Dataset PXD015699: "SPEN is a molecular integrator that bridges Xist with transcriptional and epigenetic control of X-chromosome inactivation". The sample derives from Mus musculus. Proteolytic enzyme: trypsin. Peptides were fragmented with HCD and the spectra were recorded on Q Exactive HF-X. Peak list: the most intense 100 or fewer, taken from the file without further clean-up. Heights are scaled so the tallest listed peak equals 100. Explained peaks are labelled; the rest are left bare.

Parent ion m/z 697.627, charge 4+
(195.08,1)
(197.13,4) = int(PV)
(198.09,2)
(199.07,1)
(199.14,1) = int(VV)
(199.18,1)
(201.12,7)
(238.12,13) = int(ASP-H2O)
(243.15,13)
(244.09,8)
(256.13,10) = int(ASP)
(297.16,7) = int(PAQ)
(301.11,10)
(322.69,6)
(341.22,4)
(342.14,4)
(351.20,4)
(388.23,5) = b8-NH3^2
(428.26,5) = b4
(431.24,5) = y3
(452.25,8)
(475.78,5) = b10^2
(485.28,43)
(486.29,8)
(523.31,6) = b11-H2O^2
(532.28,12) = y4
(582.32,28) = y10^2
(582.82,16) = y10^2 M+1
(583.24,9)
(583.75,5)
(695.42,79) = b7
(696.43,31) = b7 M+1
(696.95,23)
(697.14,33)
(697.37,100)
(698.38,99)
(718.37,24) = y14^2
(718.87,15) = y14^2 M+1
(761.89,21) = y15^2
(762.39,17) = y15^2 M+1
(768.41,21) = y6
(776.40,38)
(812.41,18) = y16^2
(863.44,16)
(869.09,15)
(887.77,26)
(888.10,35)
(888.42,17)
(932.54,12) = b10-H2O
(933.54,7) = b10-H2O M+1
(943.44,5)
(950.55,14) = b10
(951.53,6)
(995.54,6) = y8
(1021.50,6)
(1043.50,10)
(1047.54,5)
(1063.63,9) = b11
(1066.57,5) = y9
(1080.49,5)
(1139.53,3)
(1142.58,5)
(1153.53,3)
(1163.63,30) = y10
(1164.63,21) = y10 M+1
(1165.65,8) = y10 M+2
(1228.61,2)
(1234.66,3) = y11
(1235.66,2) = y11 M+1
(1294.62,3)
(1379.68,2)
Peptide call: RLASPVAPGTLTTSGGSAPAQVVHTQQR, 99%
Calculated mass: 2786.4787 Da
Explained intensity: 44%
Bonds covered: 14 of 27
Protein match: E1A-binding protein p400 (Ep400, Q8CHI8)
Residues: 2583-2610
Protein's organism: Mus musculus
Residues the ladder does not order: R1-S4, P5-A7, P8-T10, G15-S17, Q21-V22, V23-H24, Q26-R28